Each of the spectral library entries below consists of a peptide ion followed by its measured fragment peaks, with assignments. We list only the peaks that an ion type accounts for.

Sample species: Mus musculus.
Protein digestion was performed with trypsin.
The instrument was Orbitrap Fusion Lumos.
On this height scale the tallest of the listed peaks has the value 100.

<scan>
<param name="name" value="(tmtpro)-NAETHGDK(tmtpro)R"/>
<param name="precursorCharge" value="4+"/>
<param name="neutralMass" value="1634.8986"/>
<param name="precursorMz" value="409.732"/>
<mz_values>110.071 158.092 167.092 175.119 195.087 239.113 304.213 310.114 391.262 419.257 462.299 490.294 591.341 607.420 619.335 702.372 720.383 779.468 916.527 1017.574 1146.617</mz_values>
<intensity_values>49.6 4.7 4.7 21.0 7.5 7.6 85.5 7.3 13.3 100.0 22.5 55.1 10.2 5.4 39.2 5.9 9.6 18.8 29.1 18.1 4.8</intensity_values>
<assignment>"imm H" "y1-NH3" "int. HG-CO" "y1" "int. HG" "int. TH" "y2^2" "int. HGD" "a1" "b1" "a2" "b2" "a3" "y2" "b3" "b4-H2O" "b4" "y4" "y5" "y6" "y7"</assignment>
</scan>
Assignment confidence: 99%

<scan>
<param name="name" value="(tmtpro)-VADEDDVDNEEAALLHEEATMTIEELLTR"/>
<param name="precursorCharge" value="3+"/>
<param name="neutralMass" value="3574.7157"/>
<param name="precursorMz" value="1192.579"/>
<mz_values>110.071 175.118 251.149 267.108 305.213 330.127 376.287 404.282 475.319 502.334 590.346 631.376 719.388 760.418 834.415 873.502 949.441 974.549 1048.510 1105.590 1163.536 1206.637 1277.576 1277.675 1388.608 1406.620 1406.717 1517.746 1518.640 1535.759 1654.804 1672.817 1785.900 1898.982</mz_values>
<intensity_values>29.0 16.6 9.7 16.5 13.6 8.0 15.2 40.1 21.5 23.1 33.1 20.7 16.0 11.6 25.3 10.0 100.0 21.0 58.3 17.4 46.2 23.7 10.2 36.4 10.5 48.7 50.1 9.9 8.1 53.1 8.7 69.2 25.1 8.8</intensity_values>
<assignment>"imm H" "y1" "int. LH" "int. HE" "cleaved tag" "int. DDV" "a1" "b1" "b2" "y4" "b3" "y5" "b4" "y6" "b5" "y7" "b6" "y8" "b7" "y9" "b8" "y10" "b9" "y11" "b10-H2O" "b10" "y12" "y13-H2O" "b11-NH3" "y13" "y14-H2O" "y14" "y15" "y16"</assignment>
</scan>
Assignment confidence: 99%

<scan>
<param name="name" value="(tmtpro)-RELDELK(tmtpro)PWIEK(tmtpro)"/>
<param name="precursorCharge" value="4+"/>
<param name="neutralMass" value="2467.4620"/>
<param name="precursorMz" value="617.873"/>
<mz_values>305.214 451.319 580.362 693.445 818.468 947.510 976.578 1492.896 1748.031 1776.028</mz_values>
<intensity_values>21.4 100.0 22.1 19.1 22.1 15.7 19.5 23.8 10.9 8.4</intensity_values>
<assignment>"cleaved tag" "y1" "y2" "y3" "b4" "b5" "y5" "b7" "y9-H2O" "b9"</assignment>
</scan>
Assignment confidence: 99%

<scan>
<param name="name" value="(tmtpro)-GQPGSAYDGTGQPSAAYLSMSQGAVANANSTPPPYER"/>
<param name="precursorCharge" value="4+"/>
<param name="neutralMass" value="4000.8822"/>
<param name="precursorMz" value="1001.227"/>
<mz_values>136.075 175.118 304.161 305.214 327.165 362.235 462.299 490.229 490.293 564.276 591.240 603.312 644.368 661.329 713.389 731.399 741.356 758.382 802.436 859.429 946.462 965.498 1060.505 1080.526 1131.541 1245.585 1316.620 1405.664 1543.747</mz_values>
<intensity_values>22.5 20.7 13.5 9.1 12.3 13.2 11.0 9.6 75.4 18.9 6.7 6.6 8.0 31.4 14.5 21.0 12.2 100.0 32.4 7.7 12.2 16.0 15.9 19.3 9.9 14.2 24.8 10.1 9.7</intensity_values>
<assignment>"imm Y" "y1" "y2" "cleaved tag" "int. PSAA" "b1" "a2" "int. PSAAY" "b2" "y4" "int. PGSAYD" "int. PSAAYL" "b4" "y5" "b5-H2O" "b5" "y6-NH3" "y6" "b6" "y7" "y8" "b7" "y9" "b8" "y10" "y11" "y12" "b12-H2O" "y15"</assignment>
</scan>
Assignment confidence: 99%

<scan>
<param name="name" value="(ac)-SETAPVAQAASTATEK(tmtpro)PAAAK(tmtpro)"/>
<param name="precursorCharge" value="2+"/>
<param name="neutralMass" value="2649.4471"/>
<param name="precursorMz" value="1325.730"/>
<mz_values>169.133 197.128 241.081 259.092 268.165 271.139 305.214 342.129 360.139 396.223 413.166 431.176 451.319 467.260 522.356 528.229 538.297 593.393 761.482 897.428 1193.781 1423.869 1494.905 1595.947 1682.984 1754.020 2220.274</mz_values>
<intensity_values>22.6 22.6 19.5 7.7 31.4 7.9 27.2 99.9 22.8 34.8 83.1 29.2 30.8 20.1 24.8 8.5 10.5 21.4 100.0 8.1 22.8 14.6 8.6 8.5 13.4 12.2 8.2</intensity_values>
<assignment>"int. PV-CO" "int. PV" "b2-H2O" "b2" "int. APV" "int. AQA" "cleaved tag" "b3-H2O" "b3" "int. PVAQ" "b4-H2O" "b4" "y1" "int. PVAQA" "y2" "b5" "int. PVAQAA" "y3" "y5" "b9" "y6" "y8" "y9" "y10" "y11" "y12" "y17"</assignment>
</scan>
Assignment confidence: 99%